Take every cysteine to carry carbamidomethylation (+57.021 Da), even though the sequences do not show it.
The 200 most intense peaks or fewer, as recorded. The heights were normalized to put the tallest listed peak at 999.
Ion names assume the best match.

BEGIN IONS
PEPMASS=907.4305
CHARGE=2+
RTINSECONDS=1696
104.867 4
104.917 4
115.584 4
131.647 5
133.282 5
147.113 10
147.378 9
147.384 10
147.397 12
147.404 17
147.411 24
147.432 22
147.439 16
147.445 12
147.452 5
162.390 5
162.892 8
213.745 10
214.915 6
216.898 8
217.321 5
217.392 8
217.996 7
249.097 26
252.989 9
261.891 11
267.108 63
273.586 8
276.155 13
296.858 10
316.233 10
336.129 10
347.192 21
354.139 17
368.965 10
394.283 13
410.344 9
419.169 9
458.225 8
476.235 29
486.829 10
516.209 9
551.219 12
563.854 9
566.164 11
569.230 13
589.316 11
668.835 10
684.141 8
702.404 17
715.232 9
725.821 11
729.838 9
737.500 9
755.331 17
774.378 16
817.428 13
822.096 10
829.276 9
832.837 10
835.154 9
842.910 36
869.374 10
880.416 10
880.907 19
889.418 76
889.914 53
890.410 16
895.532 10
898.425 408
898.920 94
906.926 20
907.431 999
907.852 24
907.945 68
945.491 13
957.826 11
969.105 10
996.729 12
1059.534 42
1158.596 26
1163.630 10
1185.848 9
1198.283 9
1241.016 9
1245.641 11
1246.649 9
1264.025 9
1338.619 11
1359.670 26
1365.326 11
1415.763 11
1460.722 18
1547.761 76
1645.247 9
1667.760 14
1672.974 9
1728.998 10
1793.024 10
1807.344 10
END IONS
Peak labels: 147.113 y1, 249.097 b2-H2O, 267.108 b2, 276.155 y2, 336.129 b3-H2O, 347.192 y3, 354.139 b3, 458.225 y4-H2O, 476.235 y4, 551.219 b5-H2O, 569.230 b5, 589.316 y5, 702.404 y6, 725.821 b13-NH3 2+, 755.331 b7, 774.378 y14 2+, 817.428 y7, 842.910 y15 2+, 869.374 b8, 898.425 prec-H2O 2+, 898.920 prec-H2O 2+ isotope, 907.431 prec 2+, 945.491 y8, 1059.534 y9, 1158.596 y10, 1245.641 y11, 1246.649 y11 isotope, 1338.619 b12, 1359.670 y12, 1460.722 y13, 1547.761 y14, 1667.760 b15
Proposed sequence: EHSTNSVNQDLLEAEK
Probability: 99%
Mods: none; Formula: C74H120N22O31; Error: -1.4 ppm; Explained intensity: 71%; Bonds covered: 15 of 15; Observed mass: 1812.846 Da

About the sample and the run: Sample details: run type: standard. Fragmented by HCD. The sample consists of synthetic peptides.